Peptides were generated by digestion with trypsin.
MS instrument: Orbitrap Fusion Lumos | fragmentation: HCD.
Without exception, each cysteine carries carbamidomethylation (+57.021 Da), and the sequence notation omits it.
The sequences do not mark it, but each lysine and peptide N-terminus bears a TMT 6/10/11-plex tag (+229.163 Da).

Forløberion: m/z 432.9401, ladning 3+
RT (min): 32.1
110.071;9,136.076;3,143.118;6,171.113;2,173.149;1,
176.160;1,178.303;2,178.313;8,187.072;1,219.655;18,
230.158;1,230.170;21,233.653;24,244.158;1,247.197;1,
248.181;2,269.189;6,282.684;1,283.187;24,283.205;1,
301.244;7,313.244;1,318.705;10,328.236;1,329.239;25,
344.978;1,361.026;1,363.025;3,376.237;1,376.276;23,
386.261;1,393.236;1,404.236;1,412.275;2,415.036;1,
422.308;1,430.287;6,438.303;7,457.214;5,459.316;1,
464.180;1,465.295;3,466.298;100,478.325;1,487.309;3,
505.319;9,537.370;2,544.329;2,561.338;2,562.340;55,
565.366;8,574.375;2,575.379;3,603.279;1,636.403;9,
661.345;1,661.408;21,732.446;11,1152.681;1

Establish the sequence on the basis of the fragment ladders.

Taking the precursor at m/z 432.9401 with its charge of 3+, we get a neutral mass of 1295.798 Da.

The y-ion series, read from the C-terminus, with a start of 19.018 (water plus a proton):
y1 376.276: +357.258 = K(+229.16)
y2 505.319: +129.043 = E
y3 562.340: +57.021 = G
y4 661.408: +99.068 = V
y5 732.446: +71.038 = A
How far from the last y ion to MH+? 564.36 = a stretch that the mass alone does not identify

b-ion series, N-terminus onward, starting at 1.007 (a proton):
b1 329.239: +328.232 = V with the terminal +229.16
b2 466.298: +137.059 = H
b3 565.366: +99.068 = V
b4 636.403: +71.037 = A

For the matched peptide, VHVAVGEK, the calculated mass is 1295.797 Da.

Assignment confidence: 99%
Fragment annotation:
466.30 b2
562.34 y3
329.24 b1
283.19 b3^2
233.65 b2^2
376.28 y1
230.17 tag ion
661.41 y4
732.45 y5
318.71 b4^2
636.40 b4
505.32 y2
110.07 imm. H
565.37 b3
438.30 a2
301.24 a1
143.12 internal VA-CO
487.31 y2-H2O
171.11 internal VA
544.33 y3-H2O
537.37 a3
244.16 y2-H2O^2
187.07 internal GE